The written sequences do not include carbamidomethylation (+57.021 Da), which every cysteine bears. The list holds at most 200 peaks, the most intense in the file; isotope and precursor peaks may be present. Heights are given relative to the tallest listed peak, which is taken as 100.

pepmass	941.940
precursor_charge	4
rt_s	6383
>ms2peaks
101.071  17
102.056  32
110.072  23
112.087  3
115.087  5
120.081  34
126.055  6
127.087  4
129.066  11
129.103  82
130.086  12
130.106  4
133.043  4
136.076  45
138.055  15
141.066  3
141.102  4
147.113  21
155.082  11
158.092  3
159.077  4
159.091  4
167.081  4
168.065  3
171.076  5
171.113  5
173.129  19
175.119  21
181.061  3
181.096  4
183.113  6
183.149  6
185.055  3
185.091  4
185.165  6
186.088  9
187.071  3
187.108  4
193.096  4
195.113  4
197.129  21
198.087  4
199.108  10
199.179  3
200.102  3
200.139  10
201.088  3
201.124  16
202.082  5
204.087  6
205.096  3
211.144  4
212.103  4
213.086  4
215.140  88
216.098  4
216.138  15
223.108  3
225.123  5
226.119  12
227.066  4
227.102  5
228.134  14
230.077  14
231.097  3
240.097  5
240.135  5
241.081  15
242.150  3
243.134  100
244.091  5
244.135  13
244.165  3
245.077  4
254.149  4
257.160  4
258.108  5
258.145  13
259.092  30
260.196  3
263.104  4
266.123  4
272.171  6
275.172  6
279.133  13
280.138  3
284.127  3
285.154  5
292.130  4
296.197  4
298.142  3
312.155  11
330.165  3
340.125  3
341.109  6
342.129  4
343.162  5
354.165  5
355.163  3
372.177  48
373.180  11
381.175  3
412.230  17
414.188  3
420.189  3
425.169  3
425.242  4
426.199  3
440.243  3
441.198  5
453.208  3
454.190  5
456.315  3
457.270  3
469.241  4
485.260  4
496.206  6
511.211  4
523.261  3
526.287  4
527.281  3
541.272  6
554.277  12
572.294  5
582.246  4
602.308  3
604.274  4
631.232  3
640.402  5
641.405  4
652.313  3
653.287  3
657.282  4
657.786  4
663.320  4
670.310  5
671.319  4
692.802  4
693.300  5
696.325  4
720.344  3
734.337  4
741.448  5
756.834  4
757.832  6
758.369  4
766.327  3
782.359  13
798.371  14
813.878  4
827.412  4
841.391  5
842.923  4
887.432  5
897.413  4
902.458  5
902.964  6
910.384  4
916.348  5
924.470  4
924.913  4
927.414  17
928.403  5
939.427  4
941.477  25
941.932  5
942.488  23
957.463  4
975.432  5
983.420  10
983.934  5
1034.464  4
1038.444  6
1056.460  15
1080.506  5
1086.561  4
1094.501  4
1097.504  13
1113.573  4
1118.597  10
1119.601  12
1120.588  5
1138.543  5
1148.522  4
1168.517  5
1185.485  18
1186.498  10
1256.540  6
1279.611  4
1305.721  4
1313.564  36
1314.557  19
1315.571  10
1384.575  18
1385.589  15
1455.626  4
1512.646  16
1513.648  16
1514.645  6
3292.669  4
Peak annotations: y1 147.113; y2 275.172; y3 412.230; y4 541.272; y4 3+ 181.096; y5 670.310; y6 798.371; y7 927.414; y8 1056.460; y9 1185.485; y10 1256.540; y11 1313.564; y11 2+ 657.282; y12 2+ 692.802; y13 1455.626; y14 1512.646; y14 2+ 756.834; y17 2+ 928.403; b2 243.134; b3 372.177; b4 485.260; b5 572.294; b10 1086.561; y1-H2O 129.103; y1-NH3 130.086; y2-H2O 257.160; y2-NH3 258.145; y4-H2O 523.261; y5-H2O 652.313; y5-NH3 653.287; y7-NH3 910.384; y8-H2O 1038.444; y18-H2O 2+ 983.420; b2-H2O 225.123; b3-H2O 354.165; b5-H2O 554.277; a2 215.140; precursor 4+ 941.932; int. GP-CO 127.087; int. GA 129.066; int. GP 155.082; int. EG-CO 159.077; int. LG 171.113; int. LS-CO 173.129; int. LS-H2O 183.113; int. EG 187.071; int. PE-CO 199.108; int. GAA 200.102; int. VQ-CO 200.139; int. AE 201.088; int. LS 201.124; int. GPG 212.103; int. QD-CO 216.098; int. ED-H2O 227.066; int. PE 227.102; int. VQ 228.134; int. EE-CO 231.097; int. EQ-H2O 240.097; int. EE-H2O 241.081; int. LGA 242.150; int. QD 244.091; int. ED 245.077; int. EQ 258.108; int. EE 259.092; int. HQ 266.123; int. EGP 284.127; int. ELS-H2O 312.155; int. ELS 330.165; int. PED 342.129; int. VQD 343.162; int. PGPE 381.175; int. PGPED 496.206; Imm-Q 101.071; Imm-E 102.056; Imm-H 110.072; y1-H2O M+1 130.106; b2 M+1 244.135; b3 M+1 373.180; y11 2+ M+1 657.786; y5 M+1 671.319; y12 2+ M+1 693.300; y9 M+1 1186.498; y11 M+1 1314.557; y11 M+2 1315.571; y14 M+1 1513.648; y14 M+2 1514.645
Candidates, best first:
1. LEELSLSKEGPGPEDTVQDN[Deamidated]LGAAGAEEEQEEHQK (65%)
2. LEELSLSKEGPGPEDTVQDNLGAAGAEEEQEEHQK with an M+1 precursor (25%)
3. LEELSLSKEGPGPEDTVQ[Deamidated]DNLGAAGAEEEQEEHQK (5%)
Protein match: Lymphocyte-specific protein 1 (LSP1, P33241); Location: 135-169; Protein's organism: Homo sapiens

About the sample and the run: This one is from Homo sapiens. Sample details: material: peripheral blood mononuclear cells; treatment: untreated control; extract: nuclear proteins; method: Q Exactive LC-MS/MS. MS2 fragmentation method: HCD.